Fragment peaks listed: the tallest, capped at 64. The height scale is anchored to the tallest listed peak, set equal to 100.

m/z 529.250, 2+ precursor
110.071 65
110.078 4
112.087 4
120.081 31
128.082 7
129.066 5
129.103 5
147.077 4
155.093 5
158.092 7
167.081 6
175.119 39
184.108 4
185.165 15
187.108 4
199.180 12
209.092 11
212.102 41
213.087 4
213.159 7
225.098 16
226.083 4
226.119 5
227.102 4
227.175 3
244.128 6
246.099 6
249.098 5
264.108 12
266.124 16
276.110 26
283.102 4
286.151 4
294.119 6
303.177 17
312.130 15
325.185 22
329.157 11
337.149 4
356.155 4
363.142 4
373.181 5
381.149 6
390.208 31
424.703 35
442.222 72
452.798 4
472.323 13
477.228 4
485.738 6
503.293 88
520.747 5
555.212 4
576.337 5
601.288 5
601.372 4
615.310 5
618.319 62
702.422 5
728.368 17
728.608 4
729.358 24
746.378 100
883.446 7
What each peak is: y1 = 175.12 | y2 = 303.18 | y3 = 390.21 | y4 = 503.29 | y5 = 618.32 | y6 = 746.38 | y7^2+ = 442.22 | y8^2+ = 485.74 | b3 = 312.13 | b5 = 555.21 | y1-NH3 = 158.09 | y2-NH3 = 286.15 | y3-NH3 = 373.18 | y5-NH3 = 601.29 | y6-H2O = 728.37 | y6-NH3 = 729.36 | y8-NH3^2+ = 477.23 | b3-H2O = 294.12 | a2 = 147.08 | int(SH) = 225.10 | int(HQ) = 266.12 | int(HQD) = 381.15 | H immonium = 110.07 | R-NH3 immonium = 112.09
Best hit: SSHQDLSQR
Reliability: probable
Mods: none; Chemical formula: C41H68N16O17; Bonds covered: 8 of 8; Protein match: Ribose-phosphate pyrophosphokinase 2 (PRPS2, P11908); Position in protein: 10-18; Species: Homo sapiens; Precursor neutral mass: 1056.485 Da; Stretches of unproven order: none

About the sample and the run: The biological material was derived from Homo sapiens. The peptide ions were fragmented by HCD.